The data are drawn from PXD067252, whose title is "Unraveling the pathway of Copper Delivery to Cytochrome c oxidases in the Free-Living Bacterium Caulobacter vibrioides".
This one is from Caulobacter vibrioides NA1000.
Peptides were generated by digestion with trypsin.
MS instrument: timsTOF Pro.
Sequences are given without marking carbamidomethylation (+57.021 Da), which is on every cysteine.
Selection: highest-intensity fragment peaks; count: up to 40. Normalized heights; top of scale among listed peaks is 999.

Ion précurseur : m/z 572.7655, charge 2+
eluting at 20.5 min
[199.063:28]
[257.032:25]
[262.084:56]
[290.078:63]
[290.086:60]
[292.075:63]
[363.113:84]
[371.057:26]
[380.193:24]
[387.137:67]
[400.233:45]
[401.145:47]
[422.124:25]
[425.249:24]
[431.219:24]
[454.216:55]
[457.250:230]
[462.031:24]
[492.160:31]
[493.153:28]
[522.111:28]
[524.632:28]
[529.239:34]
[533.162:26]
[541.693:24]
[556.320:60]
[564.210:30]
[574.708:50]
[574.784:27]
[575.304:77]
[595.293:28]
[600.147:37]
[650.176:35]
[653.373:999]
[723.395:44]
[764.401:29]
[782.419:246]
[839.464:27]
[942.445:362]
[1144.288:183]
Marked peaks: y4 at 400.233 | y5 at 457.250 | y6 at 556.320 | y7 at 653.373 | y8 at 782.419 | y9 at 942.445 | b3 at 363.113 | b4 at 492.160 | y8-H2O at 764.401
Top candidate: AMCEPVGGAPR
Posterior probability: 0.99
Modified residues: only the fixed ones
Chemical formula: C46H77N15O15S2
Calculated mass: 1143.5165 Da
Precursor mass error: -0.0 ppm
Intensity explained: 61%
Cleavages seen: 6 of 10
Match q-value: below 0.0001
Protein match: von Willebrand factor type A domain protein (CCNA_00602, A0A0H3C444)
Position in protein: 243-253
Species: Caulobacter vibrioides
Measured neutral mass: 1143.516 Da